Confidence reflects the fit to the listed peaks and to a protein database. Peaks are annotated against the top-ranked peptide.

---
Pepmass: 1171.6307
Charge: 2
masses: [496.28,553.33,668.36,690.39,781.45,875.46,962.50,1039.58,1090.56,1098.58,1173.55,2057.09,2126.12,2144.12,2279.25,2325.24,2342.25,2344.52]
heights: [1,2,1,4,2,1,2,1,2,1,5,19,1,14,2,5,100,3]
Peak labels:
m/z 690.39: y6
m/z 875.46: y8 +NA
m/z 962.50: y9 +S
m/z 1090.56: y10 +Q
m/z 2057.09: y20
m/z 2144.12: y21 +S
m/z 553.33: b6
m/z 668.36: b7 +D
m/z 781.45: b8 +L
m/z 2126.12: y21-H2O
m/z 2342.25: p
m/z 496.28: PGIDL internal
Possible sequences:
1. VVSPGIDLSGLTLQSNAPSM(+15.99)LVK [highly likely]
Mods: oxidation on M20 | Chemical formula: C102H176N26O34S | Precursor mass error: -4.0 ppm | Matched intensity: 90% | Bond coverage: 9 of 22 | Protein: Mothers against decapentaplegic homolog 4 (Smad4, P97471) | Position in protein: 136-158 | Protein's organism: Mus musculus | Order taken from the database: P4-I6, S9-L13, N16-A17, P18-K23

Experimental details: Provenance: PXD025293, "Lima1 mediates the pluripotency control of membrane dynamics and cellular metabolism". The sample analysed here came from Mus musculus. Sample conditions: treatment: proximity-dependent biotinylation of Lima1 interactors; extract: anti-biotin antibody enrichment of biotinylated peptides. Proteolysis: trypsin. Spectra from timsTOF Pro. Charge deconvolution was applied to those fragments whose charge was readable.